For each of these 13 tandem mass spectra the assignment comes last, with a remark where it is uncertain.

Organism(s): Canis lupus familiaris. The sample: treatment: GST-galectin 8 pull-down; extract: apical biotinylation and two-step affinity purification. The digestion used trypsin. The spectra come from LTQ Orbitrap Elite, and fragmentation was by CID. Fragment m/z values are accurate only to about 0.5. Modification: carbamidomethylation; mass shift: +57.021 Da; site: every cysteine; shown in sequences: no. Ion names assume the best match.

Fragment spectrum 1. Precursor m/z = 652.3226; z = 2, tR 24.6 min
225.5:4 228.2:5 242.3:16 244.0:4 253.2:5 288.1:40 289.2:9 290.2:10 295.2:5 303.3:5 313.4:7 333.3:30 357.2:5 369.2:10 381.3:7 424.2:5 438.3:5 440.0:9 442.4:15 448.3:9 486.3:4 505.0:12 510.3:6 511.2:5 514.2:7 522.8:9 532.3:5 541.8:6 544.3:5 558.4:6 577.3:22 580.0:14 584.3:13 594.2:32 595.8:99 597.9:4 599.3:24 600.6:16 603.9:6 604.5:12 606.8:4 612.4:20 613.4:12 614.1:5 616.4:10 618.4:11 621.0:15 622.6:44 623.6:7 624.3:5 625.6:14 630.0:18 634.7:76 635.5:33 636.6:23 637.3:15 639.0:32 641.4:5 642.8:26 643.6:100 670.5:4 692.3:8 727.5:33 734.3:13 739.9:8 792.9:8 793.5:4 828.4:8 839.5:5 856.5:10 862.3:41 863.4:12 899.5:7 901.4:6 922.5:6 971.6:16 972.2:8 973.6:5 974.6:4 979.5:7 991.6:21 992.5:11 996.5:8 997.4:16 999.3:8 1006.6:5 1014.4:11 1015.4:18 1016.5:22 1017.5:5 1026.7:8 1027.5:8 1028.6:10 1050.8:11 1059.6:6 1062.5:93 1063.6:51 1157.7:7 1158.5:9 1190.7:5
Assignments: 242.3 b2, 295.2 b3-H2O, 313.4 b3, 333.3 y3, 424.2 b4-H2O, 442.4 b4, 448.3 y4, 577.3 y5, 595.8 y11 2+, 612.4 b6, 643.6 precursor-H2O 2+, 692.3 y6, 727.5 b7, 839.5 b8-NH3, 856.5 b8, 862.3 y8, 863.4 y8 iso1, 971.6 b9, 973.6 y9-H2O, 974.6 y9-H2O iso1, 991.6 y9, 992.5 y9 iso1, 1028.6 b10, 1062.5 y10, 1063.6 y10 iso1, 1157.7 b11, 1190.7 y11
Suggested sequence: LKAEGLDEDGEK
Estimated confidence: 0.99
Mods: none | Share of listed intensity explained: 43% | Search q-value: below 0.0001 | Neutral mass: 1302.631 Da

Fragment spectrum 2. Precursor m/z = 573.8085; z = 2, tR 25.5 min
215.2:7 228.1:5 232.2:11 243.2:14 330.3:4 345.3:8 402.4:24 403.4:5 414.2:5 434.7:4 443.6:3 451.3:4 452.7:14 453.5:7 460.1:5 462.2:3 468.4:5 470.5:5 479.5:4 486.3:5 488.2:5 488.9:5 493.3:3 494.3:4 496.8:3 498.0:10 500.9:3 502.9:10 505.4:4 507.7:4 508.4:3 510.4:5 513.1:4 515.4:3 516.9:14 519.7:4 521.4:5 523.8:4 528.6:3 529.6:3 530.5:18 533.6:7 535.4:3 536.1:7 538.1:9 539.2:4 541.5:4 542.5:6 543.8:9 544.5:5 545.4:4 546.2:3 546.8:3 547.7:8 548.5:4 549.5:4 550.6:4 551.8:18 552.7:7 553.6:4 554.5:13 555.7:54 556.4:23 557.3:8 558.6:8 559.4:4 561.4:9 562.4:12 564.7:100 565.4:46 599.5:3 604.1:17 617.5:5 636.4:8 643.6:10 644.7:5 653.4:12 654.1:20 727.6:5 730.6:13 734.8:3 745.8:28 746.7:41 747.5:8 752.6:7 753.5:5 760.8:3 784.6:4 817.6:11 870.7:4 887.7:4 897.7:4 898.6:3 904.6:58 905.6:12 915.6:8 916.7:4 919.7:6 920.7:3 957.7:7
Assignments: 232.2 y2, 243.2 b2, 330.3 b3, 345.3 y3, 402.4 y4, 403.4 y4 iso1, 530.5 y5, 564.7 precursor-H2O 2+, 599.5 b6-H2O, 617.5 b6, 643.6 y6, 644.7 y6 iso1, 727.6 b7-H2O, 730.6 y7, 784.6 b8-H2O, 817.6 y8, 897.7 b9-H2O, 904.6 y9, 905.6 y9 iso1, 915.6 b9, 916.7 b9 iso1
Suggested sequence: IESSSLQGIGR
Estimated confidence: 0.50
Also possible: IESSSLQGLGR [0.50]
Neutral mass: 1145.602 Da

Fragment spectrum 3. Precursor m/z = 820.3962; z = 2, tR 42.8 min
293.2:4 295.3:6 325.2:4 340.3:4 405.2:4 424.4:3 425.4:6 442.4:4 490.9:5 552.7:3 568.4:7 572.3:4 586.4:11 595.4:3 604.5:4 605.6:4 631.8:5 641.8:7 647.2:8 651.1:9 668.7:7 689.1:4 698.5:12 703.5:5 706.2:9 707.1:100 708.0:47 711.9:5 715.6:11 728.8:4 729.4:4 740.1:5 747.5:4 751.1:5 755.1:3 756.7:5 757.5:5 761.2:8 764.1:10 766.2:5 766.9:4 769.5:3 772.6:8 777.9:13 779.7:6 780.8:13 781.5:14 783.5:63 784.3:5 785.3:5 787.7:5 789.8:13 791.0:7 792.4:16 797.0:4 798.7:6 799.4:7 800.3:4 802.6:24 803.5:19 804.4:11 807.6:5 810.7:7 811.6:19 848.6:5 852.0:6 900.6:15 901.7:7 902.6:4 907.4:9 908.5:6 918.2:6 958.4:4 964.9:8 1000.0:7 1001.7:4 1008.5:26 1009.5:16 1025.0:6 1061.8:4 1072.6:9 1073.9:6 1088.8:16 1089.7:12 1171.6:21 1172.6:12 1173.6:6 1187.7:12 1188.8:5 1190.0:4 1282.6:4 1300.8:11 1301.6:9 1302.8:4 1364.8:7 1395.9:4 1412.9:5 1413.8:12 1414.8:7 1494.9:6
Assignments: 340.3 b3, 405.2 y3, 568.4 y4, 586.4 y9 2+, 604.5 a5, 651.1 y10 2+, 698.5 y11-H2O 2+, 707.1 y11 2+, 764.1 y12 2+, 792.4 y6, 811.6 precursor-H2O 2+, 848.6 b7, 907.4 y7, 908.5 y7 iso1, 1008.5 y8, 1009.5 y8 iso1, 1072.6 b9, 1171.6 y9, 1172.6 y9 iso1, 1282.6 y10-H2O, 1300.8 y10, 1301.6 y10 iso1, 1364.8 b11, 1413.8 y11, 1414.8 y11 iso1
Suggested sequence: LLLEYTDSHYEEK
Estimated confidence: 0.99
Mods: none | Share of listed intensity explained: 37% | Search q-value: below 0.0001 | Neutral mass: 1638.778 Da

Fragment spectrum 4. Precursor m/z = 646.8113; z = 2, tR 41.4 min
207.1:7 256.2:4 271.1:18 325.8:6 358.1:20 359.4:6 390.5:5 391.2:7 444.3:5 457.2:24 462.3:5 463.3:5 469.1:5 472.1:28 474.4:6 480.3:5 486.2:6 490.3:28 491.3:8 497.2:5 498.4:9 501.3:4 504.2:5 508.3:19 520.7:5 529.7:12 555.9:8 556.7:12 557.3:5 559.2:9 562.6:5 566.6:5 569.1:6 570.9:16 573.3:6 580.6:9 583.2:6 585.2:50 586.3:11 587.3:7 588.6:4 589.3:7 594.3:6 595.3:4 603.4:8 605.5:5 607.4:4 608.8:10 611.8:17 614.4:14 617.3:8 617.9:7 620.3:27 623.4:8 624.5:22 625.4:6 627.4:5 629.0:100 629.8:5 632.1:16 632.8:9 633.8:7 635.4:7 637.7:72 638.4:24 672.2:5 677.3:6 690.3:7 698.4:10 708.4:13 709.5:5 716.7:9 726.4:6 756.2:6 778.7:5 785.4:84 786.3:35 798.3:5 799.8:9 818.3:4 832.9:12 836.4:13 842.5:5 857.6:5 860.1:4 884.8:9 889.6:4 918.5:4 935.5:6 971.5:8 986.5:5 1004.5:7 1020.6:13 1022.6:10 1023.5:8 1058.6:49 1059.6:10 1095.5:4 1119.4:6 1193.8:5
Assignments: 207.1 a2, 271.1 y2, 358.1 y3, 391.2 b4-H2O, 457.2 y4, 480.3 a5, 490.3 b5-H2O, 491.3 b5-H2O iso1, 508.3 b5, 529.7 y10 2+, 585.2 y5, 586.3 y5 iso1, 637.7 precursor-H2O 2+, 690.3 b7-H2O, 698.4 y6, 708.4 b7, 709.5 b7 iso1, 785.4 y7, 786.3 y7 iso1, 836.4 b8, 918.5 b9-NH3, 935.5 b9, 971.5 y9, 1004.5 b10-H2O, 1022.6 b10, 1023.5 b10 iso1, 1058.6 y10, 1059.6 y10 iso1
Suggested sequence: SFSSVSLQVSHD
Estimated confidence: 0.99
Mods: none | Share of listed intensity explained: 46% | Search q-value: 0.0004 | Protein's organism: Canis lupus | Neutral mass: 1291.608 Da

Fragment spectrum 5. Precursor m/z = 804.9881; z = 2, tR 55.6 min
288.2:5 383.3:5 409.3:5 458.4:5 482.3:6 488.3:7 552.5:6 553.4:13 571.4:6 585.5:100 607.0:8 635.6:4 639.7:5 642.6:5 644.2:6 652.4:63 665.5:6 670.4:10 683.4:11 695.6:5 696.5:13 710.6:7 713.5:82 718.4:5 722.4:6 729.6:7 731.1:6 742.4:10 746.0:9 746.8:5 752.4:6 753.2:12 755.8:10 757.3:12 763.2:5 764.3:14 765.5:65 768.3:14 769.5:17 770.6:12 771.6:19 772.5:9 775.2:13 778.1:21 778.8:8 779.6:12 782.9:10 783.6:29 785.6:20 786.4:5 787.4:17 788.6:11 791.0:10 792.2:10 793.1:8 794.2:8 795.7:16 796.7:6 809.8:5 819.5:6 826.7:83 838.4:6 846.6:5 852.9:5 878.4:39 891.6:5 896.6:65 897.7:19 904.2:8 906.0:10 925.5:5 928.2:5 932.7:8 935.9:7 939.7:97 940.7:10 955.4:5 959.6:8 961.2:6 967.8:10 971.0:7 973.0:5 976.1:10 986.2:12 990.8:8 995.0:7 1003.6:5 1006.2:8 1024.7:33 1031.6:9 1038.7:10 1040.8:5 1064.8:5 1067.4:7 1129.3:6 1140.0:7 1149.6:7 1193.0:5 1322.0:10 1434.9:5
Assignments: 288.2 y2, 488.3 y4, 553.4 b6-H2O, 571.4 b6, 585.5 y5, 652.4 b7-H2O, 670.4 b7, 695.6 y6-H2O, 696.5 y6-NH3, 713.5 y6, 765.5 b8-H2O, 769.5 y14 2+, 783.6 b8, 826.7 y7, 896.6 b9, 897.7 b9 iso1, 939.7 y8, 940.7 y8 iso1, 1024.7 b10, 1038.7 y9, 1322.0 b13, 1434.9 b14
Suggested sequence: AVEVATVLIQPTVLR
Estimated confidence: 0.99
Mods: none | Share of listed intensity explained: 53% | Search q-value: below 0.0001 | Neutral mass: 1607.962 Da

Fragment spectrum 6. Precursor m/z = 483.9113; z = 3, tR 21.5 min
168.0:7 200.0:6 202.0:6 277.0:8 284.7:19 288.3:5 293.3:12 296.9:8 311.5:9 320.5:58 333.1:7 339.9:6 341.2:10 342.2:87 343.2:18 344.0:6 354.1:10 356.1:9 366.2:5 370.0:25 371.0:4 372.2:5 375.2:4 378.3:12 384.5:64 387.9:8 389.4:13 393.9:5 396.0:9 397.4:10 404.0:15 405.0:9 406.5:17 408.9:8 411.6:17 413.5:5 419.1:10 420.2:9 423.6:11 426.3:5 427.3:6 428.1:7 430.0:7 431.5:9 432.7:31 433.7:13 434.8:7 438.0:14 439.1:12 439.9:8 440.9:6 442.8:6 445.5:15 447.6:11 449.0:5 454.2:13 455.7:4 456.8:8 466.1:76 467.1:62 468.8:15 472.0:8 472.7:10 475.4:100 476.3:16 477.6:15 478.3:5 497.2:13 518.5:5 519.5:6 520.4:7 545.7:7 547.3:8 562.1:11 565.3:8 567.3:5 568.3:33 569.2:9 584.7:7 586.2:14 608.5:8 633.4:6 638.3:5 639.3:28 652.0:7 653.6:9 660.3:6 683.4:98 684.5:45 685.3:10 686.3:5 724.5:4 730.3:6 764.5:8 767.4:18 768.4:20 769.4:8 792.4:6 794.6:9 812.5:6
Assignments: 320.5 b7 2+, 342.2 y7 2+, 375.2 y3, 384.5 b8 2+, 432.7 b9 2+, 497.2 b5, 568.3 b6, 569.2 b6 iso1, 586.2 y6, 639.3 b7, 683.4 y7, 684.5 y7 iso1, 767.4 b8
Suggested sequence: RGPDAAAQPPGGAER
Estimated confidence: 0.99
Mods: none | Share of listed intensity explained: 34% | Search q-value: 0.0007 | Neutral mass: 1448.712 Da

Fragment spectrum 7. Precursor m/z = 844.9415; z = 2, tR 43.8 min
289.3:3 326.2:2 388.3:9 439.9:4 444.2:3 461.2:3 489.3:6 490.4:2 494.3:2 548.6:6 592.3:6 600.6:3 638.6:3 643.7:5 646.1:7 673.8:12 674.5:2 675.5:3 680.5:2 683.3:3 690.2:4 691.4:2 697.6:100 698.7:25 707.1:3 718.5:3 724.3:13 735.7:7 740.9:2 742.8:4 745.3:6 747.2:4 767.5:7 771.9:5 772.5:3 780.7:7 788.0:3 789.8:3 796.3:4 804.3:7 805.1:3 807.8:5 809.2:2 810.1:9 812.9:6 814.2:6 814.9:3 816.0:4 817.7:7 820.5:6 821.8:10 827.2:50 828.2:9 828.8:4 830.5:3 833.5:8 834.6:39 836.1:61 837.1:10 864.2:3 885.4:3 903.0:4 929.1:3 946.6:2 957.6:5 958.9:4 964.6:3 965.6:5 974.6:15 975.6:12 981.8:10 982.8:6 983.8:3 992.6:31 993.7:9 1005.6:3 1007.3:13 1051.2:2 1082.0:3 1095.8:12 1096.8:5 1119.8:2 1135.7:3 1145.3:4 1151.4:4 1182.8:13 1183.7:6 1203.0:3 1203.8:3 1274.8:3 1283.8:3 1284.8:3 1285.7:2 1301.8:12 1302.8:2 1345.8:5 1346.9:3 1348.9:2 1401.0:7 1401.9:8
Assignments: 289.3 y3, 388.3 y4, 489.3 b4-H2O, 600.6 y6, 673.8 y12 2+, 697.6 y7, 698.7 y7 iso1, 724.3 y13 2+, 834.6 y8, 836.1 precursor-H2O 2+, 974.6 b8-H2O, 975.6 b8-H2O iso1, 981.8 y9, 982.8 y9 iso1, 992.6 b8, 993.7 b8 iso1, 1095.8 y10, 1096.8 y10 iso1, 1182.8 y11, 1183.7 y11 iso1, 1283.8 b11-H2O, 1284.8 b11-NH3, 1285.7 b11-NH3 iso1, 1301.8 b11, 1302.8 b11 iso1, 1345.8 y12, 1346.9 y12 iso1
Suggested sequence: ELTYSNFHPLVVGGR
Estimated confidence: 0.99
Mods: none | Share of listed intensity explained: 53% | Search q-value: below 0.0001 | Neutral mass: 1687.868 Da

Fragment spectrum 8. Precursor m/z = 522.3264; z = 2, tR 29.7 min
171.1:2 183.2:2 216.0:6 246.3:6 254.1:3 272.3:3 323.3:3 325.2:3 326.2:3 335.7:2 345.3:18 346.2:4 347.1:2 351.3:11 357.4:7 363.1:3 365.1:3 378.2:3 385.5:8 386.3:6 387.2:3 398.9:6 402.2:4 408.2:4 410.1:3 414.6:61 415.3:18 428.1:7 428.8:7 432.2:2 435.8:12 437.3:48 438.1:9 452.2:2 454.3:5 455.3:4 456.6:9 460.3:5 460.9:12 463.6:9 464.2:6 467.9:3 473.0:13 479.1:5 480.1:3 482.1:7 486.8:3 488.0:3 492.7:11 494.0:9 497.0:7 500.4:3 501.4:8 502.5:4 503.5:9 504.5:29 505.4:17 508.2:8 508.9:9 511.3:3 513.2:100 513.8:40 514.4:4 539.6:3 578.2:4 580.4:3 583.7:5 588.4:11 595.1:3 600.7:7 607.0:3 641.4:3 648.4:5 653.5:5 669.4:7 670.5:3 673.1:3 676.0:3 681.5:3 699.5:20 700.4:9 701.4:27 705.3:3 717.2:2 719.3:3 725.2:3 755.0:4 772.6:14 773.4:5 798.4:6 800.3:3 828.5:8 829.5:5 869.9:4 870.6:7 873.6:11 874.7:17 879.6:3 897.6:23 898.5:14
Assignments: 246.3 y2, 254.1 b3-H2O, 272.3 b3, 325.2 b4-H2O, 345.3 y3, 351.3 y6 2+, 437.3 y8 2+, 460.3 y4, 473.0 y9 2+, 513.2 precursor-H2O 2+, 588.4 y5, 681.5 b7-H2O, 699.5 b7, 700.4 b7 iso1, 701.4 y6, 772.6 y7, 773.4 y7 iso1, 798.4 b8, 873.6 y8, 879.6 b9-H2O, 897.6 b9, 898.5 b9 iso1
Suggested sequence: VATALKDVVK
Estimated confidence: 0.99
Mods: none | Share of listed intensity explained: 40% | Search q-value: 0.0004 | Neutral mass: 1042.638 Da

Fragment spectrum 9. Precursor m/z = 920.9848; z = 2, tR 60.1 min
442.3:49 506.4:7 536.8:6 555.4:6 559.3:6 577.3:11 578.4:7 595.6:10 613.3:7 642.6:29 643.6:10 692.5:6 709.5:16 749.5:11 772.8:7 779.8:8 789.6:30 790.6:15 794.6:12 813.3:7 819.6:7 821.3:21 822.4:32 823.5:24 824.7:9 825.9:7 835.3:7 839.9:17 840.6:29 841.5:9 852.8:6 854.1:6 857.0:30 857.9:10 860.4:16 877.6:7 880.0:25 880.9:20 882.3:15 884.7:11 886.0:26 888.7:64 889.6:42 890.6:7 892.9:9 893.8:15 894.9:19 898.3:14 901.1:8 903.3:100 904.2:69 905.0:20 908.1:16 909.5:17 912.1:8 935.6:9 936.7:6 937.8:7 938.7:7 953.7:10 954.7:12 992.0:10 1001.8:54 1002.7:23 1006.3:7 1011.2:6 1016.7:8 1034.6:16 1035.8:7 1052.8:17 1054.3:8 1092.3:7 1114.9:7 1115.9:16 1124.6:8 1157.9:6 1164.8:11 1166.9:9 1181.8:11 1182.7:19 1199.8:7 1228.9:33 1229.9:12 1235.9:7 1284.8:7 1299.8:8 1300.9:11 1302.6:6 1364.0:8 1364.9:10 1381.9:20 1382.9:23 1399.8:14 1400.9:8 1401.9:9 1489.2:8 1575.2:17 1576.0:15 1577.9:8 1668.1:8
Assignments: 442.3 y4, 613.3 b6, 642.6 y6, 643.6 y6 iso1, 709.5 b7-H2O, 789.6 y7, 790.6 y7 iso1, 840.6 b8, 841.5 b8 iso1, 888.7 y8, 889.6 y8 iso1, 912.1 precursor-H2O 2+, 935.6 b9-H2O, 953.7 b9, 1001.8 y9, 1002.7 y9 iso1, 1052.8 b10, 1114.9 y10, 1181.8 b11-H2O, 1182.7 b11-NH3, 1199.8 b11, 1228.9 y11, 1229.9 y11 iso1, 1299.8 y12, 1381.9 b13-H2O, 1382.9 y13-H2O or b13-NH3, 1399.8 b13, 1400.9 b13 iso1, 1575.2 y15, 1576.0 y15 iso1
Suggested sequence: EHSSTANIIVM(ox)SLPVAR
Estimated confidence: 0.99
Mods: oxidation on M11 | Share of listed intensity explained: 40% | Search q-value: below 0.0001 | Neutral mass: 1839.955 Da

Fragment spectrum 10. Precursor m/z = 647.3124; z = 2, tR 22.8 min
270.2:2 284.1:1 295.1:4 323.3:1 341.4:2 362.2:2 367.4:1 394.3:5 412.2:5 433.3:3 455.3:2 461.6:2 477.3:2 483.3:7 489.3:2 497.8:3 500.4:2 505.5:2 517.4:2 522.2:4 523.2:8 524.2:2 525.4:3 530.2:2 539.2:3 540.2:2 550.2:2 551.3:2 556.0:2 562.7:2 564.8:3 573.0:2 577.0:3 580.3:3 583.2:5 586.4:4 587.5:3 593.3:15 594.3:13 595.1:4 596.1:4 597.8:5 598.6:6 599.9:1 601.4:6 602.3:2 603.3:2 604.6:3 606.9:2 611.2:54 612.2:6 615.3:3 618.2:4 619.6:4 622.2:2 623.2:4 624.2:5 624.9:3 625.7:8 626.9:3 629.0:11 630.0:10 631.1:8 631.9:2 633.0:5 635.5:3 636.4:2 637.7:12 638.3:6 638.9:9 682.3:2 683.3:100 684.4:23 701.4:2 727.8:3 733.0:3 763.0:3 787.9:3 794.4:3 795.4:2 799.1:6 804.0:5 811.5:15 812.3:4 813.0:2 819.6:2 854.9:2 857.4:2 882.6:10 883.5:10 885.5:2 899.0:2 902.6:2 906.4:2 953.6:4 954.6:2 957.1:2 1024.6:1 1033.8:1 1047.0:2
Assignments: 394.3 b5-H2O, 412.2 b5, 483.3 b6, 489.3 y5, 586.4 y6, 593.3 b7-H2O, 611.2 b7, 612.2 b7 iso1, 683.3 y7, 684.4 y7 iso1, 794.4 y8-NH3, 811.5 y8, 812.3 y8 iso1, 882.6 y9, 953.6 y10, 954.6 y10 iso1
Suggested sequence: GPDAAAQPPGGAER
Estimated confidence: 0.99
Mods: none | Share of listed intensity explained: 47% | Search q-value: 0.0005 | Neutral mass: 1292.610 Da

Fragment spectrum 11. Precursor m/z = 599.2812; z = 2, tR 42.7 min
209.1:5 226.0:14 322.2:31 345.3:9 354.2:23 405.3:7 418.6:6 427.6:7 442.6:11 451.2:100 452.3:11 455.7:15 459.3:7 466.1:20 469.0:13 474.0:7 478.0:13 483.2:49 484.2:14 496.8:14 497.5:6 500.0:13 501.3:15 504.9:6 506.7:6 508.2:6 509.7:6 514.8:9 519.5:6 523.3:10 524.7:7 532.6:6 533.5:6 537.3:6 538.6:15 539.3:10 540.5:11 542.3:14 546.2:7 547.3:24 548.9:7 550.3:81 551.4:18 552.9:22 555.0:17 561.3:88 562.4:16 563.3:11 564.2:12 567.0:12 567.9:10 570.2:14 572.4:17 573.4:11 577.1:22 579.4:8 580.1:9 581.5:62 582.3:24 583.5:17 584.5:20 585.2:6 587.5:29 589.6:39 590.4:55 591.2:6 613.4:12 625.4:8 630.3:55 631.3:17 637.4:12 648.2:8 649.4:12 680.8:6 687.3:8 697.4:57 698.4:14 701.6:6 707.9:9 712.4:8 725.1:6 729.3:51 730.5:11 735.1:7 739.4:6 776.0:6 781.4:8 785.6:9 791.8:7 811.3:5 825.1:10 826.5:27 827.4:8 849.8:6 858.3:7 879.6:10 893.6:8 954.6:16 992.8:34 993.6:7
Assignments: 226.0 b2-H2O, 322.2 y2, 354.2 b3-H2O, 451.2 y3, 452.3 y3 iso1, 478.0 y7 2+, 483.2 b4-H2O, 501.3 b4, 550.3 y4, 551.4 y4 iso1, 590.4 precursor-H2O 2+, 630.3 b5-H2O, 631.3 b5-H2O iso1, 648.2 b5, 697.4 y5, 698.4 y5 iso1, 729.3 b6-H2O, 730.5 b6-H2O iso1, 826.5 y6, 827.4 y6 iso1, 858.3 b7-H2O, 954.6 y7
Suggested sequence: ENQEFVEFR
Estimated confidence: 0.99
Mods: none | Share of listed intensity explained: 41% | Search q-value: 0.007 | Protein's organism: Canis lupus | Neutral mass: 1196.548 Da

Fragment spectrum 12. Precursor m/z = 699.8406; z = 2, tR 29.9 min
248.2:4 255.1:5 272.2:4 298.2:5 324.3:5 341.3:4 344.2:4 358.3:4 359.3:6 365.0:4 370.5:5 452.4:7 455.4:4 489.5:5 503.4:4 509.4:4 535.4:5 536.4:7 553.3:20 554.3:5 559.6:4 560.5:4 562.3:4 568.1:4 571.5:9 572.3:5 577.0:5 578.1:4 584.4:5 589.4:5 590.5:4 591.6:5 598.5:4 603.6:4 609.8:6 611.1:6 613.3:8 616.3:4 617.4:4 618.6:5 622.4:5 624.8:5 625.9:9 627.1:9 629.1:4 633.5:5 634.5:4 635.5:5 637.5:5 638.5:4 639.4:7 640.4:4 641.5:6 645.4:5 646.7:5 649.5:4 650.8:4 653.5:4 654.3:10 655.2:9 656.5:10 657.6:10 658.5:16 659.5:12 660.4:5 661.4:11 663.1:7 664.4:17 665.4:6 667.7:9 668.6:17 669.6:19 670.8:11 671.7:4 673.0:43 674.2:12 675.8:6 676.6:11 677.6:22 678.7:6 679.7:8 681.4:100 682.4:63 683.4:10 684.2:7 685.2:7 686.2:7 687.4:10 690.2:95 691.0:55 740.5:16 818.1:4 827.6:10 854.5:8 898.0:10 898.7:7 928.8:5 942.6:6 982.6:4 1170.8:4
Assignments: 344.2 b3, 740.5 y6, 827.6 y7, 942.6 y8, 982.6 b9, 1170.8 y10
Suggested sequence: VEDLDSPPEEIR
Estimated confidence: 0.90
Mods: none | Share of listed intensity explained: 4% | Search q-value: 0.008 | Neutral mass: 1397.667 Da

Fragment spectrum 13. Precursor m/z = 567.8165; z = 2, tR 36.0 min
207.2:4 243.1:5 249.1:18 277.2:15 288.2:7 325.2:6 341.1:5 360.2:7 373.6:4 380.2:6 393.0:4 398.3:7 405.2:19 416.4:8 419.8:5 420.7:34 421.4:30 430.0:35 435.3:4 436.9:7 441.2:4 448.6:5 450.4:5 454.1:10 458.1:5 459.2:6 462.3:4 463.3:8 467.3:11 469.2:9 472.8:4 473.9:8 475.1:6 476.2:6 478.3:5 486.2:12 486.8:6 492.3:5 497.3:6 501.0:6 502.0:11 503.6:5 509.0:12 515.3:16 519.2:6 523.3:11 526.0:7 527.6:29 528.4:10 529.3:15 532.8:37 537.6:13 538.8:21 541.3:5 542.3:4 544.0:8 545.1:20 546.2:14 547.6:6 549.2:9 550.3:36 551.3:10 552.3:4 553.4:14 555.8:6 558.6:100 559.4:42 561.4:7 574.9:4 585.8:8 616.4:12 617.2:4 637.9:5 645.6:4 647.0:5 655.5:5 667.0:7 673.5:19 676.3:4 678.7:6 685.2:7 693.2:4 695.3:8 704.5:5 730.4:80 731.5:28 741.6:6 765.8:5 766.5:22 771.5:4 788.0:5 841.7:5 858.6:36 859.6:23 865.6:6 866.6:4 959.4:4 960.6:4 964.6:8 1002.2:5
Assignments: 249.1 a2, 277.2 b2, 288.2 y2, 405.2 b3, 416.4 y3, 430.0 y8 2+, 462.3 b4, 486.2 y9 2+, 497.3 y4-H2O, 515.3 y4, 519.2 b5, 558.6 precursor-H2O 2+, 616.4 y5, 617.2 y5 iso1, 673.5 y6, 730.4 y7, 731.5 y7 iso1, 858.6 y8, 859.6 y8 iso1
Suggested sequence: YLQGGTVQLR
Estimated confidence: 0.99
Mods: none | Share of listed intensity explained: 38% | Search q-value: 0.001 | Protein's organism: Canis lupus | Neutral mass: 1133.618 Da